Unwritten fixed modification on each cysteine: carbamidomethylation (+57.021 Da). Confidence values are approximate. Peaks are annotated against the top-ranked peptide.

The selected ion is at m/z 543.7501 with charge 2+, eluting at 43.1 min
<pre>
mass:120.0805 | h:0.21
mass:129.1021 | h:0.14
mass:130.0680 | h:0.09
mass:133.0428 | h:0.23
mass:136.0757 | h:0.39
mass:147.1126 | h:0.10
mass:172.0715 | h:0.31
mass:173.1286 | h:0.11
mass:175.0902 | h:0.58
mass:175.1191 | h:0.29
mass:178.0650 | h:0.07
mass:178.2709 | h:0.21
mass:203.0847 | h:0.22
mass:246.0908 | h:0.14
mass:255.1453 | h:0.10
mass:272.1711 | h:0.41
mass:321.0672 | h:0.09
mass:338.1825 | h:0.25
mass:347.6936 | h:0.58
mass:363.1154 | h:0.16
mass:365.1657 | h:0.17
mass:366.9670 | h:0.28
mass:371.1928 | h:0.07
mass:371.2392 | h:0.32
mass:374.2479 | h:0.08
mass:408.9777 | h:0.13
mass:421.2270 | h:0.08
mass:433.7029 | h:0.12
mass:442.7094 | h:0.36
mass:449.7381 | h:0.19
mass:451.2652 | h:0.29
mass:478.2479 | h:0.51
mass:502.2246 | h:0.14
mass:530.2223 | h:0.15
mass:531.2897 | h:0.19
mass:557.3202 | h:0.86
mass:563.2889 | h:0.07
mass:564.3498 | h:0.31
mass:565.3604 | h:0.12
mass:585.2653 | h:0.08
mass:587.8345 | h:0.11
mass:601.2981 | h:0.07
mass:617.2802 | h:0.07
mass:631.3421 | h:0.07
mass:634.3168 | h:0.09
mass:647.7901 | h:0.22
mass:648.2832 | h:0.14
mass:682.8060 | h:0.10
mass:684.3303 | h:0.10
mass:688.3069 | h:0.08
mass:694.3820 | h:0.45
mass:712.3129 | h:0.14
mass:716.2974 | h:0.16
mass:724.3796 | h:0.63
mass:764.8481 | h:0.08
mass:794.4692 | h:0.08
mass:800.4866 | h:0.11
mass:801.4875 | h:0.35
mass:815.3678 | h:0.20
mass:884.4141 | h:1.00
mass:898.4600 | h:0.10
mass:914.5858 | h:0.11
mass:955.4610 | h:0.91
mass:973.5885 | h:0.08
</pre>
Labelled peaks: immonium C(cam) (133.0428), immonium Y (136.0757), a(2) (175.0902), y(1) (175.1191), b(2) (203.0847), y(2) (338.1825), b(3) (363.1154), y(6)²⁺ (442.7094), y(3) (451.2652), y(4) (564.3498), y(5) (724.3796), y(6) (884.4141)
Proposed sequence: MACCLLYR, probability 99%
Modifications: only the fixed ones; Calculated monoisotopic mass: 1085.4820 Da; Neutral mass: 1085.486 Da; Cleavage: one end was not made by the enzyme; Order not shown by the fragments: M1-A2

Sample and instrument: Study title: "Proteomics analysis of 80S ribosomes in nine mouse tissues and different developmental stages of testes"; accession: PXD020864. Sample origin: Mus musculus. Recorded for this sample: material: brain; time: adult; extract: 80S ribosome (monosome) proteins. Peptides were produced with trypsin as the protease. Fragment spectra were generated by HCD and measured on Orbitrap Fusion Lumos.